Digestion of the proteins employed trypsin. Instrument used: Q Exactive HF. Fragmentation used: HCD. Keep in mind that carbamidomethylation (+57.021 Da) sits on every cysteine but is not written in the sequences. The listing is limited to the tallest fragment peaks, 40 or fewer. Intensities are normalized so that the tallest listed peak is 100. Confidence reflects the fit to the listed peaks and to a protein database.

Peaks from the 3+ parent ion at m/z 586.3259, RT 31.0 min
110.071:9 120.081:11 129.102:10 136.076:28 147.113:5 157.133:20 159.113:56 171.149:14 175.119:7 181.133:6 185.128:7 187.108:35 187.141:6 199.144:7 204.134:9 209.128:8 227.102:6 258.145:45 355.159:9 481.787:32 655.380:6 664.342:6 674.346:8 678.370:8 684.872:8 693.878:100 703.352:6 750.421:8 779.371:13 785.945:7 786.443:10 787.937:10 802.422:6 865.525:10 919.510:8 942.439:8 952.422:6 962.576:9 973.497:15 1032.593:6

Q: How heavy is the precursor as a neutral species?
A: It is 1755.956 Da, since (m/z − 1.00728) × 3 gives that value.

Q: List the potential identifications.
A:
#1 SVAIPEQIQLHSHLGK	0.99

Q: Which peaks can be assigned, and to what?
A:
mz,ion
147.113,y1
204.134,y2
159.113,y3^2+
678.370,y6
919.510,y8
1032.593,y9
693.878,y12^2+
750.421,y13^2+
785.945,y14^2+
187.108,b2
258.145,b3
129.102,y1-18
684.872,y12-18^2+
157.133,int(AI-28)
185.128,int(AI)
227.102,int(PE)
355.159,int(PEQ)
110.071,Imm-H
786.443,y14^2+ iso1

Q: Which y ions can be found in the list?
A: y1, y2, y3, y6, y8, y9, y12, y13 and y14.

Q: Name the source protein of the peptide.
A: 2-oxoadipate dehydrogenase complex component E1 (SMAX5B_009914, A0A2U9BWW6), residues 543 to 558 (shared; other genes: 2).

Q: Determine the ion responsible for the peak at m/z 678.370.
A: The ion y6 gives the peak at m/z 678.370; it corresponds to the last 6 residues (HSHLGK), charge 1+.